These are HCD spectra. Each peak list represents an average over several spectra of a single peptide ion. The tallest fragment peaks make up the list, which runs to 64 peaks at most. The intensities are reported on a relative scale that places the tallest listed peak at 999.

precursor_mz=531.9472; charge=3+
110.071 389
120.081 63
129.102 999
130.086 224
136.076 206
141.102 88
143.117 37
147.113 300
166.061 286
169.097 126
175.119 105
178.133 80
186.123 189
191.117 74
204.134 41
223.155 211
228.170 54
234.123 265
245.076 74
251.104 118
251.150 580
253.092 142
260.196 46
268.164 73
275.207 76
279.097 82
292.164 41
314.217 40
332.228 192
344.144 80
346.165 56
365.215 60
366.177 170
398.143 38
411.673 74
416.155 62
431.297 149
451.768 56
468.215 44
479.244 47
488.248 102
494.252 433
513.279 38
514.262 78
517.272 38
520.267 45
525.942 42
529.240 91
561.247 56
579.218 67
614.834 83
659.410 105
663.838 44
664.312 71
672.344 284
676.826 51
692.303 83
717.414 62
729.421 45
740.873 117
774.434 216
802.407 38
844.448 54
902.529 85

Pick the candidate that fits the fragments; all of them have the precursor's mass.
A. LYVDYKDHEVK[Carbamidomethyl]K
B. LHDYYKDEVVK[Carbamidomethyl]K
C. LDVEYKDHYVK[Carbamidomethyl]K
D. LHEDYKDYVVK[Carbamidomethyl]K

B = LHDYYKDEVVK[Carbamidomethyl]K. Matches (b and y ions) = 4 for A, 15 for B, 4 for C and 6 for D.

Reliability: high, 95%
Explained peaks: 147.113: y1 | 332.228: y2 | 431.297: y3 | 659.410: y5 | 774.434: y6 | 902.529: y7 | 451.768: y7(2+) | 614.834: y9(2+) | 672.344: y10(2+) | 740.873: y11(2+) | 494.252: y11(3+) | 251.150: b2 | 366.177: b3 | 529.240: b4 | 692.303: b5 | 468.215: b7(2+) | 129.102: y1-H2O | 130.086: y1-NH3 | 314.217: y2-H2O | 663.838: y10-NH3(2+) | 223.155: a2 | 664.312: a5 | 525.942: precursor-H2O(3+) | 245.076: internal-DE | 251.104: internal-DY-CO | 253.092: internal-HD | 279.097: internal-DY | 292.164: internal-YK | 344.144: internal-DEV | 416.155: internal-HDY | 579.218: internal-HDYY | 110.071: imm H | 136.076: imm Y